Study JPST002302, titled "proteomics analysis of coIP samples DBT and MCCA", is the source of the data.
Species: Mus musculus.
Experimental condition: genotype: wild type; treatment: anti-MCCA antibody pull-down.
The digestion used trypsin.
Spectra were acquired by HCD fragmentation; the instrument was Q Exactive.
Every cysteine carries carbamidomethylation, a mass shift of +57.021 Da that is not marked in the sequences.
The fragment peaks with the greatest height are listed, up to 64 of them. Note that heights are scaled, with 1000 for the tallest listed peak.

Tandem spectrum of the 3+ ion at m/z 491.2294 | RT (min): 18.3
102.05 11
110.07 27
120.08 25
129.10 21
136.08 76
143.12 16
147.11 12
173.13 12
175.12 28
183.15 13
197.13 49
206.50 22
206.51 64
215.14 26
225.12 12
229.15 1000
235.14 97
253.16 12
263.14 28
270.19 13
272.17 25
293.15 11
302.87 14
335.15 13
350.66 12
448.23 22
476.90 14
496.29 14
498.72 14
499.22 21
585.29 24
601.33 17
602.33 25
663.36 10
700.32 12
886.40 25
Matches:
1. ELNTQWDHICR (0.90)
Modifications: only the fixed ones
Elemental formula: C62H94N20O20S
Monoisotopic mass: 1470.6674 Da
Share of listed intensity explained: 14%
Bond coverage: 6 of 10
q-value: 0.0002
Precursor neutral mass: 1470.666 Da
Residues the ladder does not order: E1-Q5
Annotation: 175.12 y1 | 110.07 Imm-H | 215.14 a2 | 886.40 y6 | 585.29 y4 | 448.23 y3 | 499.22 y7-NH3^2 | 498.72 y7-H2O^2 | 335.15 y2 | 350.66 y5^2 | 700.32 y5 | 225.12 b2-H2O | 293.15 y4^2 | 102.05 a1